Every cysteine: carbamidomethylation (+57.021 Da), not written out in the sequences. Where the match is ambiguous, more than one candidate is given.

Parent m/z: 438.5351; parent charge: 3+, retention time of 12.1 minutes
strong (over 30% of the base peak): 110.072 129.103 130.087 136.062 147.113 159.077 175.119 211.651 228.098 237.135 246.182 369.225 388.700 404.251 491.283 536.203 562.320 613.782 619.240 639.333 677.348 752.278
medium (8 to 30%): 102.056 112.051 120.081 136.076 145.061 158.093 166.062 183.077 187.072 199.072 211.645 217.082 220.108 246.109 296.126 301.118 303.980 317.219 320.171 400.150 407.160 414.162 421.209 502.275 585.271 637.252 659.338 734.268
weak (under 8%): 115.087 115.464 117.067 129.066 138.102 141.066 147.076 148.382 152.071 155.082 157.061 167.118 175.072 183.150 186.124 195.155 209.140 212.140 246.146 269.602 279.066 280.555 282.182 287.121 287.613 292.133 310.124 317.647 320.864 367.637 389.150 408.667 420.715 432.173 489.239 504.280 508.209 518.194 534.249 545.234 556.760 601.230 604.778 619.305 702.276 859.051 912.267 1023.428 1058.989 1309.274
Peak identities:
m/z 147.11: y1 +K
m/z 246.18: y2 +V
m/z 317.22: y3 +A
m/z 404.25: y4 +S
m/z 491.28: y5 +S
m/z 246.15: y5(2+)
m/z 562.32: y6 +A
m/z 677.35: y7 +D
m/z 292.13: b2 +KM(+31.99)
m/z 407.16: b3 +D
m/z 536.20: b4 +E
m/z 637.25: b5 +T
m/z 752.28: b6 +D
m/z 129.10: y1-18
m/z 130.09: y1-17
m/z 659.34: y7-18
m/z 389.15: b3-18
m/z 518.19: b4-18
m/z 619.24: b5-18
m/z 310.12: b5-18(2+)
m/z 734.27: b6-18
m/z 367.64: b6-18(2+)
m/z 508.21: a4
m/z 228.10: int ASS-18
m/z 246.11: int ASS
m/z 102.06: Imm-E
Peptide: KM(+31.99)DETDASSAVK
ID confidence: probable, 90%
Elemental formula: C51H88N14O24S
Precursor error: +1.4 ppm
Matched intensity: 46%
Cleavages seen: 10 of 11
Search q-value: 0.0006
Protein match: TAR DNA-binding protein 43 (Tardbp, Q921F2)

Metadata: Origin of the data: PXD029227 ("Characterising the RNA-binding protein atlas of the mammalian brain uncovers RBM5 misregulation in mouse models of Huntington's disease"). Derived from Mus musculus. Sample details: material: brain hemisphere dissociated cells; genotype: wild type (R6/2 littermate); treatment: UV cross-linked (254 nm); extract: oligo(dT) pull-down of RNA-bound peptides; method: Q Exactive HF, C18 nanoLC, DDA. Protease for the digest: trypsin. Note that fragmentation was by HCD.